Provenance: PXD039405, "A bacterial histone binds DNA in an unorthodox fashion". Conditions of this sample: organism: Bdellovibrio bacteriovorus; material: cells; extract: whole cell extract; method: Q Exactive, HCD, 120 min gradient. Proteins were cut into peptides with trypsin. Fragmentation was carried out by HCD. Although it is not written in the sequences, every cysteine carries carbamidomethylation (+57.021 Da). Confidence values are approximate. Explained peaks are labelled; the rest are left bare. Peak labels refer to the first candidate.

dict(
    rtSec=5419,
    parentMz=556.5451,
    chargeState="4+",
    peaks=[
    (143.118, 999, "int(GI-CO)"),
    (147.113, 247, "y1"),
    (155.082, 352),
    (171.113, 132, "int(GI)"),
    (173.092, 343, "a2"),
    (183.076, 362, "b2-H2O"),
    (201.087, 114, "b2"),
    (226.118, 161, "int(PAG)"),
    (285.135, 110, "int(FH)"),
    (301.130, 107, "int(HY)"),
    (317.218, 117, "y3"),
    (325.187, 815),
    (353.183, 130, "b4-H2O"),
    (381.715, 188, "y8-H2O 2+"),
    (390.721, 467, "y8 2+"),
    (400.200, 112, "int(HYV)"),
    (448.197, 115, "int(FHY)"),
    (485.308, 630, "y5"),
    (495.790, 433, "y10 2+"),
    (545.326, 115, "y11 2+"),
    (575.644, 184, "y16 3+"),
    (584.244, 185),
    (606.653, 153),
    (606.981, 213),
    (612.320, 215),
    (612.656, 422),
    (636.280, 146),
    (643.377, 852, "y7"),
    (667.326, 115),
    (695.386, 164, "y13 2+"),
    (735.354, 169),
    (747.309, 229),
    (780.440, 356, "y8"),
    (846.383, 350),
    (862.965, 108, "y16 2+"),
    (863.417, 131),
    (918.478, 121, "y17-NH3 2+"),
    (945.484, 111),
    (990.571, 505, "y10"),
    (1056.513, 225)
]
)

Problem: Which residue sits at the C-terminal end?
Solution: Lysine, symbol K.

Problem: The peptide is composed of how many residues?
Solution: Residues: 21.

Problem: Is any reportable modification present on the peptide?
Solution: No modification to report.

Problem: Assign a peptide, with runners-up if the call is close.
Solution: EAGIQSTFHYVPLHSAPAGLK, 0.99

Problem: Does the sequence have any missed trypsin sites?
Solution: None present.

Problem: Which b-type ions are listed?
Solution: b2.